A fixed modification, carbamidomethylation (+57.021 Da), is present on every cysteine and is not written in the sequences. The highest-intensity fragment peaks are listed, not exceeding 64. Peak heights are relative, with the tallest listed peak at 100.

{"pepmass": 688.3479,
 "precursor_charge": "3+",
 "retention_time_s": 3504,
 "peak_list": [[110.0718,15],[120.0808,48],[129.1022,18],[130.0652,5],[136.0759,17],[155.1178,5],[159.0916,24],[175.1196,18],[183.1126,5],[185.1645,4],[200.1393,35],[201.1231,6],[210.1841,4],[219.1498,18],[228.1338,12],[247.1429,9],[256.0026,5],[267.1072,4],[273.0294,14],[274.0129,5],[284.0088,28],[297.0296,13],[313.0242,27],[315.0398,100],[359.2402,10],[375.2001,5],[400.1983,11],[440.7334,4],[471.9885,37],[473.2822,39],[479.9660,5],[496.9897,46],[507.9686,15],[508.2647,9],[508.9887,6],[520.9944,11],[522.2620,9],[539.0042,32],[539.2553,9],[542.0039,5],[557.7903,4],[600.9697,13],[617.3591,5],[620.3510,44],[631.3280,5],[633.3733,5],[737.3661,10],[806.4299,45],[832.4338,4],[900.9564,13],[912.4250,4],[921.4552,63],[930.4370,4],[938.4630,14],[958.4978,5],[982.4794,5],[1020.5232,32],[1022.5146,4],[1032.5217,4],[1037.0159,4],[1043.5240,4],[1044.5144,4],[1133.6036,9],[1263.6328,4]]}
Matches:
1. VYHESGKEIVDWFNALR (99%)
Mods: none
Formula: C95H139N25O27
Theoretical neutral mass: 2062.0272 Da
Bond coverage: 11 of 16
Protein: Arf-GAP with dual PH domain-containing protein 2 (ADAP2, Q9NPF8)
Species: Homo sapiens
Neutral mass: 2062.022 Da
Order taken from the database: E4-E8, A15-L16
Fragment assignments:
921.4552	y(7)
120.0808	imm F
806.4299	y(6)
620.3510	y(5)
473.2822	y(4)
1020.5232	y(8)
159.0916	imm W
175.1196	y(1)
136.0759	imm Y
110.0718	imm H
900.9564	y(15)²⁺
600.9697	y(15)³⁺
400.1983	b(3)
359.2402	y(3)
522.2620	b(9)²⁺
1133.6036	y(9)
982.4794	y(16)²⁺
267.1072	int(HE)
930.4370	b(8)
1043.5240	b(9)
912.4250	b(8)-H2O
832.4338	y(14)²⁺

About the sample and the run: Material from Homo sapiens was analysed. Fragmented using HCD.